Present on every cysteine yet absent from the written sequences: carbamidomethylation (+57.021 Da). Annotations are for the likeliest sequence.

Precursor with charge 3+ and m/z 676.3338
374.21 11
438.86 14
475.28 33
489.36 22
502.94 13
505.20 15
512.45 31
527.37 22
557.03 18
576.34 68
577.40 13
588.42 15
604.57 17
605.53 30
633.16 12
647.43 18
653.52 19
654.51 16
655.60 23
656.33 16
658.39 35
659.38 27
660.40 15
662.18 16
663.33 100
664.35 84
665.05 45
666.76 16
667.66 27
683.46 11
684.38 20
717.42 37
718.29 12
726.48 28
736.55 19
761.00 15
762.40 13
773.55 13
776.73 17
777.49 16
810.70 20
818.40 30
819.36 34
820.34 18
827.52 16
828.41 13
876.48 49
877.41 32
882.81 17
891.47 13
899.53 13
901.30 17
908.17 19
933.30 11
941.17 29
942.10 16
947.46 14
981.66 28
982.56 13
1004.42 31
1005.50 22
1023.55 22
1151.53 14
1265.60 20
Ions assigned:
y6	663.33
y5	576.34
y9	876.48
b6	717.42
y8 or b15^2	819.36
y9 iso1	877.41
y10^2	512.45
b8	1004.42
b7	818.40
y11^2	605.53
b17^2	941.17
b13^2	726.48
y4	489.36
b8 iso1	1005.50
y10	1023.55
b11	1265.60
y16^2	908.17
b14-18^2	761.00
y9^2	438.86
b9	1151.53
y5 iso1	577.40
y7	762.40
b6 iso1	718.29
Possible sequences:
1. VIDQFNTWFGGVSSVQDK (secure, 99%)
Chemical formula: C92H135N23O29; Calculated monoisotopic mass: 2025.9796 Da; Mass error: -0.0 ppm; Share of listed intensity explained: 46%; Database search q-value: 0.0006; Precursor neutral mass: 2025.980 Da; Residues whose order the peaks leave open: V1-I2, D3-N6, V15-D17

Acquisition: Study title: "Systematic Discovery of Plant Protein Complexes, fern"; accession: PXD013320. Sample source (organism): Ceratopteris richardii. Experimental condition: run type: fraction series; material: frond extract; extract: native extract, size exclusion chromatography. Proteolytic enzyme: trypsin. Mass spectrometer: Orbitrap Fusion. MS2 resolution: low (0.5 m/z tolerance).